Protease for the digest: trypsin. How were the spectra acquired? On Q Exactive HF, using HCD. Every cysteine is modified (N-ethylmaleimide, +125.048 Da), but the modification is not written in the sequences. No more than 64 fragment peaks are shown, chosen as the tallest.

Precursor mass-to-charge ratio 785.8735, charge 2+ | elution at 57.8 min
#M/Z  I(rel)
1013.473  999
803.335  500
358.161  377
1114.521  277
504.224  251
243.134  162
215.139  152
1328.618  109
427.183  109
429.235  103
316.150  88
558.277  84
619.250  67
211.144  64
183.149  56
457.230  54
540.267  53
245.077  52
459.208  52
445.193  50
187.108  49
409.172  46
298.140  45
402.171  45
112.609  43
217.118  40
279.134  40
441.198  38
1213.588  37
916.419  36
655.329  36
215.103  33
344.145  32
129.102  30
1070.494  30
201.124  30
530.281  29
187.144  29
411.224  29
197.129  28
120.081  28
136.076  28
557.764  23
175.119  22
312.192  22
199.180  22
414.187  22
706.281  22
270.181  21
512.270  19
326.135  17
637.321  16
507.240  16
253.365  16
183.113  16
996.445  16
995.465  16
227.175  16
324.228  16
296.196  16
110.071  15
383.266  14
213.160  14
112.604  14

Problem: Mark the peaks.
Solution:
- y1, 175.119
- VT-H2O internal, 183.113
- PI-CO internal, 183.149
- DV-CO internal, 187.108
- VT internal, 201.124
- PI internal, 211.144
- DV internal, 215.103
- a2, 215.139
- b2, 243.134
- ED internal, 245.077
- DVT-H2O internal, 298.140
- TPI internal, 312.192
- DVT internal, 316.150
- EDV-H2O internal, 326.135
- EDV internal, 344.145
- b3, 358.161
- y6^2+, 402.171
- a4, 429.235
- EDVT internal, 445.193
- b4, 457.230
- y3, 504.224
- y8^2+, 507.240
- a5, 530.281
- b5-H2O, 540.267
- y9^2+, 557.764
- b5, 558.277
- y4, 619.250
- b6-H2O, 637.321
- b6, 655.329
- y5, 706.281
- y6, 803.335
- y7, 916.419
- y8-H2O, 995.465
- y8-NH3, 996.445
- y8, 1013.473
- y9, 1114.521
- y10, 1213.588
- y11, 1328.618

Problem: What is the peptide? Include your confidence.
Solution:
  IEDVTPIPSDCTR, secure, 99%